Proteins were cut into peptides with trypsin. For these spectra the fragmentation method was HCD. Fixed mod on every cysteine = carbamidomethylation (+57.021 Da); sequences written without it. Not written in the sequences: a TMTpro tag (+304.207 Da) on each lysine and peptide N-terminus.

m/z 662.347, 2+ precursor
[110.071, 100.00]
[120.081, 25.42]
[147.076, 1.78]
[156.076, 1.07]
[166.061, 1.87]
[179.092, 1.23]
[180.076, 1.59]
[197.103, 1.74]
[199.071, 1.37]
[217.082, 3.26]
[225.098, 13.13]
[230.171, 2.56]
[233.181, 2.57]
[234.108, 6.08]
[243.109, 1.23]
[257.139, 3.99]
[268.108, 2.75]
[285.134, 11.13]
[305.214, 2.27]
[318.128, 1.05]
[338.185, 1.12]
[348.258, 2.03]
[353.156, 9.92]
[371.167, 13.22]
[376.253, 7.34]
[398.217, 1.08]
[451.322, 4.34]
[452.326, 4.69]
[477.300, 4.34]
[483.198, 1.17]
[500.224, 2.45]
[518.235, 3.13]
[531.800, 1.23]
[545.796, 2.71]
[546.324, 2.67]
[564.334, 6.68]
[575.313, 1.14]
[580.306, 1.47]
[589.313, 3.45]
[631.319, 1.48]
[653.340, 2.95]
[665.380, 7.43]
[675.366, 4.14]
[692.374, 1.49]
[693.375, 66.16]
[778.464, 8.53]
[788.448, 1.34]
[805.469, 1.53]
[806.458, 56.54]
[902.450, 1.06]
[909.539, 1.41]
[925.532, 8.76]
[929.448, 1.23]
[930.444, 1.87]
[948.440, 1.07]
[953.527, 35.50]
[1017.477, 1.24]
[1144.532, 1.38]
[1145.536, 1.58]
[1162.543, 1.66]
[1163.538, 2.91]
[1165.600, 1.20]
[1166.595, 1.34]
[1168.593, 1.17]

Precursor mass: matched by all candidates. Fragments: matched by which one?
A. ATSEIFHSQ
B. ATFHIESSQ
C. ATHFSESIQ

The answer is A. Number of matched b and y ions: 14 for A, 7 for B and 5 for C.

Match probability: 0.99
Fragment matches: [(110.071, "imm. H"), (120.081, "imm. F"), (147.076, "y1"), (197.103, "int. HS-28"), (217.082, "y2-17"), (225.098, "int. HS"), (234.108, "y2"), (257.139, "int. FH-28"), (285.134, "int. FH"), (305.214, "whole tag"), (318.128, "int. TSE"), (348.258, "a1"), (353.156, "y3-18"), (371.167, "y3"), (376.253, "b1"), (398.217, "int. IFH"), (477.300, "b2"), (500.224, "y4-18"), (518.235, "y4"), (545.796, "b7(2+)"), (546.324, "b3-18"), (564.334, "b3"), (580.306, "b8-18(2+)"), (589.313, "b8(2+)"), (631.319, "y5"), (653.340, "precursor-18(2+)"), (665.380, "a4"), (675.366, "b4-18"), (693.375, "b4"), (778.464, "a5"), (788.448, "b5-18"), (806.458, "b5"), (925.532, "a6"), (948.440, "y8"), (953.527, "b6")]